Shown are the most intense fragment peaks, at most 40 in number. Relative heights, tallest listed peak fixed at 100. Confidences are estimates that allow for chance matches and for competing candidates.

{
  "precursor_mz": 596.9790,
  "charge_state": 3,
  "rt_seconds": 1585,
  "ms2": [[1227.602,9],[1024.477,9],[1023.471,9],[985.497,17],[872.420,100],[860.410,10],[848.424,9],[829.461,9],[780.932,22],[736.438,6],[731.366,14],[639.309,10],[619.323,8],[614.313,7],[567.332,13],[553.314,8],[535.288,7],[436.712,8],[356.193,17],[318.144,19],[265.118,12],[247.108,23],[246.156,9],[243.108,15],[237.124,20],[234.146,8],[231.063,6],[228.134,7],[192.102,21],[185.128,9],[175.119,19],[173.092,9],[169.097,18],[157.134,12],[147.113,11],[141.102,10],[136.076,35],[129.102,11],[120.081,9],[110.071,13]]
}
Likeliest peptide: YTAILNQIP[Oxidation]SHSSSVR 35%; else none of these 65%
Matched peaks: 110.071 (Imm-H) | 136.076 (Imm-Y) | 157.134 (internal AI-CO) | 173.092 (internal TA) | 175.119 (y1) | 185.128 (internal AI) | 228.134 (internal LN) | 237.124 (a2) | 243.108 (internal NQ) | 247.108 (b2-H2O) | 265.118 (b2) | 318.144 (b3-H2O) | 356.193 (internal LNQ) | 436.712 (y8++) | 535.288 (y5) | 614.313 (y11++) | 619.323 (b11-NH3++) | 872.420 (y8) | 985.497 (y9) | 1227.602 (y11)

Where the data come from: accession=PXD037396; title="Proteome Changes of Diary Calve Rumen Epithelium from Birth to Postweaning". The specimen is from Bos taurus. Conditions of this sample: strain: Holstein; material: rumen epithelium. For digestion, trypsin was used. Spectra were acquired by HCD fragmentation; the instrument was Q Exactive HF.